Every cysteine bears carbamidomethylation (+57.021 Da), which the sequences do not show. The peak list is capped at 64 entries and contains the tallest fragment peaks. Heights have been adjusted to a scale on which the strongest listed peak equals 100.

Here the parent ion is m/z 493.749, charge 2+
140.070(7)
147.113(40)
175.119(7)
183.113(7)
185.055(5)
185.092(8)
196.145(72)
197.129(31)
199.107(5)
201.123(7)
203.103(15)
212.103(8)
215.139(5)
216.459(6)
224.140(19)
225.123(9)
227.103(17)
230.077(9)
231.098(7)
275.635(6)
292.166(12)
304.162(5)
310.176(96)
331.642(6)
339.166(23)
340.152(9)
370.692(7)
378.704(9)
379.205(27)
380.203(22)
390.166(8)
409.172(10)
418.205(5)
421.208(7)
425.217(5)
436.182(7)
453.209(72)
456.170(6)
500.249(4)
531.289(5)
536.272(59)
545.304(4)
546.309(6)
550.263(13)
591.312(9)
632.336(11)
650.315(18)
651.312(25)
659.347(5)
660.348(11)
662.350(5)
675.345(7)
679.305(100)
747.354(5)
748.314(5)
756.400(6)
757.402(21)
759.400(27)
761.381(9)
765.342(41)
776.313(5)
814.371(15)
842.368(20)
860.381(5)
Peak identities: y1 at 175.119; a2 at 203.103; b2 at 231.098; y2 at 304.162; y6²⁺ at 378.704; y4 at 545.304; y5 at 659.347; y6 at 756.400
Peptide candidates: {"ETPNLQER": "probable, 90%"}
PTMs: none
Chemical formula: C40H67N13O16
Theoretical neutral mass: 985.4829 Da
Backbone bonds with an ion: 5 of 7
Protein: Biorientation of chromosomes in cell division 1 like 1 (BOD1L1, A0AAA9T5M5)
Residues: 2853-2860

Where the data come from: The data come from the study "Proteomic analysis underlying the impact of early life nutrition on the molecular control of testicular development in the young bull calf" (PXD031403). The material is from Bos taurus. The sample: material: testes parenchyma. Digest: trypsin. Run on Q Exactive, fragmented with HCD.